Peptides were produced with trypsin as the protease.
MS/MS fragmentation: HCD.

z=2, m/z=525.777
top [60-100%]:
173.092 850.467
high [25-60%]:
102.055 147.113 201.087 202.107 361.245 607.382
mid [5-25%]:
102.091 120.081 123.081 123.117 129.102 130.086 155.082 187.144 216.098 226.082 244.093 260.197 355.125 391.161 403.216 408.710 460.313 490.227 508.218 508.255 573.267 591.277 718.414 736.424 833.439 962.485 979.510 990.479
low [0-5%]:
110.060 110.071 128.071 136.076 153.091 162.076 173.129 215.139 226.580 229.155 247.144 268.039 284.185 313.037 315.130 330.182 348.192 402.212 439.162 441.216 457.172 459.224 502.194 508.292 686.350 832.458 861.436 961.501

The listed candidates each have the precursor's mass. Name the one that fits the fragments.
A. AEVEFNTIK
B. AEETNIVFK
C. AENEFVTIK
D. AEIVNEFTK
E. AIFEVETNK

Option C.

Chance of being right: 0.99
Labelled peaks:
173.092: a2
850.467: y7
201.087: b2
102.055: imm. E
361.245: y3
147.113: y1
607.382: y5
460.313: y4
736.424: y6
391.161: internal NEF
244.093: internal EN
120.081: imm. F
129.102: y1-H2O
130.086: y1-NH3
833.439: y7-NH3
260.197: y2
226.082: internal EN-H2O
718.414: y6-H2O
962.485: y8-NH3
490.227: internal NEFV
216.098: internal EN-CO
187.144: internal TI-CO
979.510: y8
315.130: b3
348.192: internal FVT
330.182: internal FVT-H2O
961.501: y8-H2O
832.458: y7-H2O
215.139: internal TI
247.144: internal FV